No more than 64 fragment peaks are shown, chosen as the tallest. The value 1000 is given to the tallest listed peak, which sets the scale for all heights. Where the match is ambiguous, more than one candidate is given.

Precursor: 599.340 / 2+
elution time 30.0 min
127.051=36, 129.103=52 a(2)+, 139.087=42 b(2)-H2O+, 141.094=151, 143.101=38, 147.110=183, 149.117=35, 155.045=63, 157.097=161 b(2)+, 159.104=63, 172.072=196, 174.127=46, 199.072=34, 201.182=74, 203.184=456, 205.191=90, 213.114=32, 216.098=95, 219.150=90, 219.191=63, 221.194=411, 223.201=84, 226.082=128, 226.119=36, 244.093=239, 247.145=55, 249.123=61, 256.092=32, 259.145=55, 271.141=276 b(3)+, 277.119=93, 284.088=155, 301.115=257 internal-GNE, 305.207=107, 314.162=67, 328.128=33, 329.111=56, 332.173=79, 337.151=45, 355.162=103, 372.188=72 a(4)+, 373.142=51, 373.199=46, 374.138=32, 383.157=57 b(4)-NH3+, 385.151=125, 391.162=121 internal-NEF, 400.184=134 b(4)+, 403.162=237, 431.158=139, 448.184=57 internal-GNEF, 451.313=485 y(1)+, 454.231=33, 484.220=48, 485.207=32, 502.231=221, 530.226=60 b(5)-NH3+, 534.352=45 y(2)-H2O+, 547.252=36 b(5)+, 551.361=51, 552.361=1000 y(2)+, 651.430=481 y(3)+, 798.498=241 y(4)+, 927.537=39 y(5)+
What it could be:
1. VGNEFVTK[iTRAQ8plex]: 0.99
PTMs: an iTRAQ 8-plex tag on K8
Elemental formula: C47[13C]7H88N13[15N]O16
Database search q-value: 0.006

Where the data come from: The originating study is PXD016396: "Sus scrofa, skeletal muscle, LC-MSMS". The origin of the sample is Sus scrofa domesticus. Recorded for this sample: run type: fraction series; strain: Duroc x Landrace x Large White crossbred; material: longissimus dorsi skeletal muscle; multiplexed diets: control (1.31% lysine), lysine deficiency (0.83% lysine), lysine rescue, pooled reference; fraction: 10. Digestion was done with trypsin. Note that the data were acquired on Orbitrap Fusion with HCD fragmentation.